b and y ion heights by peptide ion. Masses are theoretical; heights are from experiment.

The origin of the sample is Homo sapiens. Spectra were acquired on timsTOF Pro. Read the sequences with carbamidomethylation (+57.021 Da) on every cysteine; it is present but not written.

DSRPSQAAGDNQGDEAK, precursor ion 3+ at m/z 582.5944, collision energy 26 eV
<peaks>
336.159  689 (b6++)
371.678  848 (b7++)
407.196  295 (b8++)
462.219  356 (y4)
467.199  779 (y9++)
493.220  674 (b10++)
519.241  636 (y5)
543.252  416 (b5)
614.271  787 (b12++)
647.299  136 (y6)
671.311  666 (b6)
742.348  538 (b7)
761.342  538 (y7)
813.385  999 (b8)
870.406  68 (b9)
876.369  363 (y8)
933.391  553 (y9)
985.433  462 (b10)
1004.428  356 (y10)
1075.465  159 (y11)
</peaks>

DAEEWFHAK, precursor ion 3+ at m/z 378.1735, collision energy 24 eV
<peaks>
218.150  636 (y2)
355.209  999 (y3)
502.277  908 (y4)
688.357  624 (y5)
817.399  783 (y6)
</peaks>

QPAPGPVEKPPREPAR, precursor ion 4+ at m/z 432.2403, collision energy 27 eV
<peaks>
314.680  626 (y5++)
343.209  421 (y3)
363.206  999 (y6++)
411.733  886 (y7++)
472.251  378 (y4)
475.780  745 (y8++)
501.274  578 (b10++)
540.301  572 (y9++)
548.283  243 (b6)
589.836  616 (y10++)
628.353  454 (y5)
638.362  330 (y11++)
666.873  410 (y12++)
725.405  340 (y6)
822.458  319 (y7)
950.553  297 (y8)
1098.594  335 (b11)
</peaks>

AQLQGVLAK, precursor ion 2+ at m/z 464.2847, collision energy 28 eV
<peaks>
331.234  999 (y3)
430.302  662 (y4)
487.324  786 (y5)
615.382  707 (y6)
728.466  606 (y7)
856.525  775 (y8)
</peaks>

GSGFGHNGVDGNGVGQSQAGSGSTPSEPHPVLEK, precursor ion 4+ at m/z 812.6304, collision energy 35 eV
<peaks>
389.239  400 (y3)
543.231  831 (b6)
578.742  852 (b13++)
720.816  862 (b16++)
761.381  789 (y15++)
796.899  999 (y16++)
863.880  789 (b19++)
904.445  999 (y18++)
1132.600  841 (y10)
</peaks>

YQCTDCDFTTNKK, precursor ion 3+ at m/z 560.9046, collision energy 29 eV
<peaks>
292.129  834 (b2)
369.711  926 (y6++)
389.251  457 (y3)
452.160  60 (b3)
490.298  457 (y4)
507.240  999 (y8++)
553.208  278 (b4)
564.753  734 (y9++)
591.346  417 (y5)
668.234  443 (b5)
695.292  886 (y11++)
738.414  721 (y6)
759.322  642 (y12++)
853.441  490 (y7)
943.292  423 (b7)
1013.472  304 (y8)
1128.499  384 (y9)
1229.547  490 (y10)
</peaks>

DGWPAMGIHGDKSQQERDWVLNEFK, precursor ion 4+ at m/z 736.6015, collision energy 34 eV
<peaks>
294.181  923 (y2)
359.135  324 (b3)
423.224  999 (y3)
537.267  661 (y4)
603.817  627 (y9++)
650.351  813 (y5)
668.338  317 (y10++)
732.367  152 (y11++)
903.960  772 (y14++)
989.984  620 (y16++)
1050.526  393 (y8)
1147.524  324 (b20++)
1591.786  145 (y12)
</peaks>

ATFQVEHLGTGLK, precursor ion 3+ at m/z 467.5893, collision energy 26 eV
<peaks>
317.218  883 (y3)
363.219  894 (y7++)
418.266  957 (y4)
475.287  778 (y5)
541.304  536 (y10++)
588.372  799 (y6)
614.838  820 (y11++)
665.362  589 (y12++)
725.430  883 (y7)
854.473  841 (y8)
953.541  757 (y9)
1081.600  999 (y10)
</peaks>

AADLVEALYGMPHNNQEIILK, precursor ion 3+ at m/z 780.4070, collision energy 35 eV
<peaks>
258.108  672 (b3)
371.193  787 (b4)
373.281  398 (y3)
470.261  654 (b5)
670.341  999 (b7)
697.366  442 (y12++)
870.959  752 (y15++)
935.480  858 (y16++)
971.552  557 (y8)
985.014  637 (y17++)
</peaks>

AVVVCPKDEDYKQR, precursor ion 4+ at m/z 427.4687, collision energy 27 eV
<peaks>
270.181  422 (b3)
303.178  733 (y2)
431.272  460 (y3)
541.267  597 (y8++)
557.266  441 (b10++)
589.794  590 (y9++)
594.336  999 (y4)
669.809  746 (y10++)
709.363  376 (y5)
719.343  661 (y11++)
838.405  824 (y6)
953.432  71 (y7)
1081.527  448 (y8)
1178.580  344 (y9)
</peaks>

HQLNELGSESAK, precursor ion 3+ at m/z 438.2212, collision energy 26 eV
<peaks>
266.125  539 (b2)
379.209  480 (b3)
440.220  480 (b8++)
493.252  999 (b4)
521.257  421 (y5)
578.278  638 (y6)
622.294  335 (b5)
691.362  500 (y7)
</peaks>

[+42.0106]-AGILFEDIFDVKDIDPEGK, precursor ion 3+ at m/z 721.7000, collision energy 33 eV
<peaks>
284.160  545 (b3)
333.177  669 (y3)
430.230  438 (y4)
658.341  570 (y6)
688.359  759 (y12++)
745.872  438 (y13++)
773.368  561 (y7)
810.394  619 (y14++)
867.435  595 (b15++)
883.928  462 (y15++)
901.463  503 (y8)
901.467  627 (b8)
940.470  999 (y16++)
997.012  561 (y17++)
1490.737  99 (y13)
</peaks>

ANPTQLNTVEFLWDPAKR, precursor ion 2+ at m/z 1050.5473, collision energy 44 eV
<peaks>
471.304  837 (y4)
512.246  639 (b5)
586.331  999 (y5)
625.330  674 (b6)
772.410  581 (y6)
840.421  825 (b8)
1032.562  372 (y8)
1068.532  674 (b10)
1161.605  709 (y9)
1361.721  825 (y11)
</peaks>

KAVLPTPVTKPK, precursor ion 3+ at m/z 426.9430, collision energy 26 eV
<peaks>
244.166  683 (y2)
372.261  715 (y3)
412.292  999 (b4)
473.308  715 (y4)
509.345  694 (b5)
540.345  379 (y10++)
572.377  683 (y5)
610.392  683 (b6)
669.429  662 (y6)
770.477  494 (y7)
</peaks>